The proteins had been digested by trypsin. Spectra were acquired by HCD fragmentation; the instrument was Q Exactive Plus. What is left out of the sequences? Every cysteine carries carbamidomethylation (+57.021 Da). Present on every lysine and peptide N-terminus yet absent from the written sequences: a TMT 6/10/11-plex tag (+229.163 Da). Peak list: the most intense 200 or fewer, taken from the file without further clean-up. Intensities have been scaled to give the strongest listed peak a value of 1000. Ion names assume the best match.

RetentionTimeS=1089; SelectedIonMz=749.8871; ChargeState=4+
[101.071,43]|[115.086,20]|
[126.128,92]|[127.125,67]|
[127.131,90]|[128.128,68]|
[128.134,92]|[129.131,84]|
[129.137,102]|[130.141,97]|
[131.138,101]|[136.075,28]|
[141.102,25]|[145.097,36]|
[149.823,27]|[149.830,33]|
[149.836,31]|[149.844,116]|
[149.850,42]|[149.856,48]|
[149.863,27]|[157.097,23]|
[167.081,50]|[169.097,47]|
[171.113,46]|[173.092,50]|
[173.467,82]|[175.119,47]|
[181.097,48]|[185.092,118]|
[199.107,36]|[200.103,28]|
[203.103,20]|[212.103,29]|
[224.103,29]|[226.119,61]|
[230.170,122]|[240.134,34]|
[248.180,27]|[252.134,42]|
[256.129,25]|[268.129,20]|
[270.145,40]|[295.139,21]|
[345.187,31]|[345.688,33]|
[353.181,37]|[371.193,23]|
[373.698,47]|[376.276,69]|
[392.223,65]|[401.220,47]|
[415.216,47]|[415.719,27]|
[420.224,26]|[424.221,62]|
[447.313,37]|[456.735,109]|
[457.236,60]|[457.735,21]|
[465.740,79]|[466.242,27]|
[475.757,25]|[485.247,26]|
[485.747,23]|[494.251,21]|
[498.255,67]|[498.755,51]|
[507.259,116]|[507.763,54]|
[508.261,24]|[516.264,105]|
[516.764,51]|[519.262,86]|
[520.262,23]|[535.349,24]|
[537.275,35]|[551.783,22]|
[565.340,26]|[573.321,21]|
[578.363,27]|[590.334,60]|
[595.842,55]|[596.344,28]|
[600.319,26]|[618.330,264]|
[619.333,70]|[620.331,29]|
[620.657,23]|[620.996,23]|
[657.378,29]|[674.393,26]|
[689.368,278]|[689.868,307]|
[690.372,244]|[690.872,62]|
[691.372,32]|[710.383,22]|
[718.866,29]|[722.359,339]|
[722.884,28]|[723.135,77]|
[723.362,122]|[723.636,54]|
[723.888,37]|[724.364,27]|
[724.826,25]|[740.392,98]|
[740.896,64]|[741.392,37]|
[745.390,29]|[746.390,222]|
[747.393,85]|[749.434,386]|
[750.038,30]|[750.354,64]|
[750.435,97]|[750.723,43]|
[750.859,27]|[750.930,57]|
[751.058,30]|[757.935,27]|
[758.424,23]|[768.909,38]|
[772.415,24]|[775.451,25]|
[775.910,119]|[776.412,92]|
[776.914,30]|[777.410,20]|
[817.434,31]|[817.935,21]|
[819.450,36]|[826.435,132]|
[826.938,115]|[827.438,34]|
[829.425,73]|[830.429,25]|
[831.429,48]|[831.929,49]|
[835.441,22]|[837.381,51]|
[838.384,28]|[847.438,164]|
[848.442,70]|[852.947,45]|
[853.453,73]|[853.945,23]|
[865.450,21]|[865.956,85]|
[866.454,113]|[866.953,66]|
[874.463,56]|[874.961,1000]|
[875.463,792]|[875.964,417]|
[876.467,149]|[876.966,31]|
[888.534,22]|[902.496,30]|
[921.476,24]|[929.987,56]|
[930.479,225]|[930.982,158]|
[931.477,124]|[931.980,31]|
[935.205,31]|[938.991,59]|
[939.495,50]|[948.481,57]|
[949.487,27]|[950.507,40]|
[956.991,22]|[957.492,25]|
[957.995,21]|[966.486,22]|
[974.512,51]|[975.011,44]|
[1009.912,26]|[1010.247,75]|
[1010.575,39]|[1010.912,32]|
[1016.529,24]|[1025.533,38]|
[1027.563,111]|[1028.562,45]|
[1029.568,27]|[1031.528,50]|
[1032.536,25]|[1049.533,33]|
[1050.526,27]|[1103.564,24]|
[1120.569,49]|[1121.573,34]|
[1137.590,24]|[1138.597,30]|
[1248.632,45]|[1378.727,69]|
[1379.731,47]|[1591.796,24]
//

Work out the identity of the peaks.
101.071 = imm. Q; 126.128 = reporter; 127.125 = reporter; 127.131 = reporter; 128.128 = reporter; 128.134 = reporter; 129.131 = reporter; 129.137 = reporter; 130.141 = reporter; 131.138 = reporter; 145.097 = internal-TA-28; 157.097 = internal-PS-28; 167.081 = internal-PS-18; 171.113 = internal-VA; 173.092 = internal-TA; 175.119 = y1; 181.097 = internal-PT-18; 185.092 = internal-PS; 199.107 = internal-PT; 200.103 = internal-AQ; 203.103 = internal-TT; 226.119 = internal-QP; 230.170 = intact tag; 252.134 = internal-PTA-18; 270.145 = internal-PTA; 371.193 = internal-PTAT; 519.262 = b3; 520.262 = b3 13C; 537.275 = y5; 590.334 = a4; 600.319 = b4-18; 618.330 = b4; 619.333 = b4 13C; 620.331 = b4 13C2; 657.378 = internal-PSKD; 689.368 = b5; 689.868 = y11(2+); 690.372 = y11(2+) 13C; 690.872 = y11(2+) 13C2; 691.372 = y11(2+) 13C3; 722.359 = y7; 723.362 = y7 13C; 724.364 = y7 13C2; 740.392 = y12(2+); 740.896 = y12(2+) 13C; 741.392 = y12(2+) 13C2; 745.390 = prec-18(4+); 746.390 = b6; 747.393 = b6 13C; 775.910 = y13(2+); 776.412 = y13(2+) 13C; 776.914 = y13(2+) 13C2; 777.410 = y13(2+) 13C3; 817.434 = y14-18(2+); 817.935 = y14-18(2+) 13C; 826.435 = y14(2+); 826.938 = y14(2+) 13C; 827.438 = y14(2+) 13C2; 829.425 = b7-18; 830.429 = b7-18 13C; 837.381 = y8; 838.384 = y8 13C; 847.438 = b7; 848.442 = b7 13C; 865.956 = y15-18(2+); 866.454 = y15-17(2+); 866.953 = y15-17(2+) 13C; 874.961 = y15(2+); 875.463 = y15(2+) 13C; 875.964 = y15(2+) 13C2; 876.467 = y15(2+) 13C3; 929.987 = y16-18(2+); 930.479 = b8-18; 931.477 = b8-18 13C; 938.991 = y16(2+); 939.495 = y16(2+) 13C; 948.481 = b8; 949.487 = b8 13C; 974.512 = y17(2+); 975.011 = y17(2+) 13C; 1016.529 = y18-17(2+); 1031.528 = b9-18; 1032.536 = b9-18 13C; 1049.533 = b9; 1120.569 = b10; 1121.573 = b10 13C; 1248.632 = b11; 1378.727 = y11; 1379.731 = y11 13C

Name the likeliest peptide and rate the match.
* DSSVAGTTTAQPTATPSKDGQGTFGR - 0.99

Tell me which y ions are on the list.
y1, y5, y7, y8, y11, y12, y13, y14, y15, y16 and y17.

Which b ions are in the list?
b3, b4, b5, b6, b7, b8, b9, b10 and b11.